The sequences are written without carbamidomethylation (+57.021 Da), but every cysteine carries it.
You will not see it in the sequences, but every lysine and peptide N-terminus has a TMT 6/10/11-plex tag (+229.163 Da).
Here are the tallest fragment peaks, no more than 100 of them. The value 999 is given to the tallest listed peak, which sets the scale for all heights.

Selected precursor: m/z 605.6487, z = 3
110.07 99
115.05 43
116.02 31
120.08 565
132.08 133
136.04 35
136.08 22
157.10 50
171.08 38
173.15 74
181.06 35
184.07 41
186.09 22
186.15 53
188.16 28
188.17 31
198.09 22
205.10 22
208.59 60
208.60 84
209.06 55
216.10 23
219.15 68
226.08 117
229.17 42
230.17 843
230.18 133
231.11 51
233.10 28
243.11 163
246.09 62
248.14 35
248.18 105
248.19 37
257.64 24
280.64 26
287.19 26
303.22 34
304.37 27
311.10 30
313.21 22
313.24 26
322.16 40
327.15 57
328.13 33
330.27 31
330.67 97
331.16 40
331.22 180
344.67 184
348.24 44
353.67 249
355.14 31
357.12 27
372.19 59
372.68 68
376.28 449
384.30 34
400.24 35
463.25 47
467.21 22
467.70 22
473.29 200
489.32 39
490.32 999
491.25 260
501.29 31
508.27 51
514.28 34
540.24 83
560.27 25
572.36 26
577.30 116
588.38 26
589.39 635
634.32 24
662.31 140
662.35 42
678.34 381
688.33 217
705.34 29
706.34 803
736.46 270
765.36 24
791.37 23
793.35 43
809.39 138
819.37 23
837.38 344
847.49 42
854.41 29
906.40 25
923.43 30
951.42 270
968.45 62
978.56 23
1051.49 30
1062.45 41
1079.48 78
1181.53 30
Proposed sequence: TCNTMNQFVNK (99%)
PTMs: only the fixed ones | Chemical formula: C71[13C]8H129N19[15N]2O23S2 | Share of listed intensity explained: 68% | Bonds covered: 9 of 10 | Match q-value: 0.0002 | Protein's organism: Homo sapiens | Residues whose order the peaks leave open: N3-T4
Peak labels: 376.28 (y1) | 490.32 (y2) | 589.39 (y3) | 736.46 (y4) | 978.56 (y6) | 331.22 (b1) | 491.25 (b2) | 706.34 (b4) | 837.38 (b5) | 951.42 (b6) | 1079.48 (b7) | 473.29 (y2-NH3) | 572.36 (y3-NH3) | 847.49 (y5-NH3) | 688.33 (b4-H2O) | 819.37 (b5-H2O) | 1062.45 (b7-NH3) | 303.22 (a1) | 463.25 (a2) | 577.30 (a3) | 678.34 (a4) | 809.39 (a5) | 923.43 (a6) | 1051.49 (a7) | 198.09 (internal NT-H2O) | 205.10 (internal TM-CO) | 216.10 (internal NT) | 233.10 (internal TM) | 243.11 (internal NQ) | 246.09 (internal MN) | 120.08 (immonium F) | 230.17 (intact tag)

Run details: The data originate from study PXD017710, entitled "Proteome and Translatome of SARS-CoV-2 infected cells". Taxon: Homo sapiens. Experimental condition: run type: fraction series; material: cells; fraction: 6. Protease: trypsin. Spectra from Q Exactive HF, fragmentation method HCD.